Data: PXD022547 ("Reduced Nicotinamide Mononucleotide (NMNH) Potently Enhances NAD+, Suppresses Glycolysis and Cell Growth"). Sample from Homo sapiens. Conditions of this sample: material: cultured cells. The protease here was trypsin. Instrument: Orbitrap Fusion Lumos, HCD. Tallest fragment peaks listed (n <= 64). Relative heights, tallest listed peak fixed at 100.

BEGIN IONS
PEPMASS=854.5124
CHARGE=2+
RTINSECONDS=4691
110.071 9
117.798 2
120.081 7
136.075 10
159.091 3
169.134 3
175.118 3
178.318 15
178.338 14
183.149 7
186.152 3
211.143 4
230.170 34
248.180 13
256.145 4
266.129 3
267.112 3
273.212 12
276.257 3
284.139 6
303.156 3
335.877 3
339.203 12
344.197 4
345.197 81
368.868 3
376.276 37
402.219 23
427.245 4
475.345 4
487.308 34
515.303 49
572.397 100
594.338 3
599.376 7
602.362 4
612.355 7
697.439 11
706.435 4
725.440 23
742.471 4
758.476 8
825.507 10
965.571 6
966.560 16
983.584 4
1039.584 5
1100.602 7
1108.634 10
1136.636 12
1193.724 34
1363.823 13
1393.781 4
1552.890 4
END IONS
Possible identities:
#1 [TMT6plex]-N[Deamidated]GIPIQPWPVK[TMT6plex] | 99%
Modified residues: a TMT 6/10/11-plex tag on the N-terminus, deamidation on N1 and a TMT 6/10/11-plex tag on K11
Elemental formula: C76[13C]8H132N16[15N]2O19
Precursor error: -1.3 ppm
Cleavages seen: 9 of 10
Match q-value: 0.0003
Organism: Homo sapiens
Measured neutral mass: 1707.010 Da
Order not fixed by the main ion series: Q6-P7
Peak identities:
* 572.397 = y3+
* 345.197 = b1+
* 515.303 = b3+
* 376.276 = y1+
* 1193.724 = y8+
* 487.308 = a3+
* 230.170 = tag ion
* 725.440 = b5+
* 402.219 = b2+
* 966.560 = y6-NH3+
* 1363.823 = y10+
* 339.203 = internal PIQ
* 1136.636 = b8+
* 1108.634 = a8+
* 758.476 = y4+
* 612.355 = b4+
* 183.149 = internal IP-CO
* 284.139 = internal PW
* 983.584 = y6+
* 475.345 = y2+
* 256.145 = internal PW-CO
* 211.143 = internal IP
* 159.091 = imm. W